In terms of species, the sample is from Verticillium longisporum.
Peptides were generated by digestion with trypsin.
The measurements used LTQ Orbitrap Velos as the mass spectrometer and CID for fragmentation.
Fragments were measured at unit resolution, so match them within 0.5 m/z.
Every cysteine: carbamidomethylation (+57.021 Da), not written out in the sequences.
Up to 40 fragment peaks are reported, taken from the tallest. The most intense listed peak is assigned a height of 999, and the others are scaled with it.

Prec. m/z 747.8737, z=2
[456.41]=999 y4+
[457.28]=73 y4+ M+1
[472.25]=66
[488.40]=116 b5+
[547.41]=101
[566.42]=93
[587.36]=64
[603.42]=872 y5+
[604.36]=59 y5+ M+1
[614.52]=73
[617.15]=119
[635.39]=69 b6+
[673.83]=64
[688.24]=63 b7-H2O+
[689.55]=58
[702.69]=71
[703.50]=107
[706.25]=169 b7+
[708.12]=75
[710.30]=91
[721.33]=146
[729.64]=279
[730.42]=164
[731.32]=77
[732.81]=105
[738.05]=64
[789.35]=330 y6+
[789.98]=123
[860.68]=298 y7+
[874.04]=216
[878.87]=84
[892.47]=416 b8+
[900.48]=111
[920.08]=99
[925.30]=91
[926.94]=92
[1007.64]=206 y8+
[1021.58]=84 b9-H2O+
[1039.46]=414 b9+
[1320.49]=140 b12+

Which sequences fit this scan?
GLDDSFAWFPIAR
ID confidence: 0.99
Not ruled out: none close

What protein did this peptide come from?
WSC domain-containing protein (BN1723_006962, A0A0G4NIK1), residues 196 to 208; the same sequence is also encoded elsewhere (other genes: 5).

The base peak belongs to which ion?
At m/z 456.41 the ion is y4+, which denotes the last 4 residues (PIAR), charge 1+.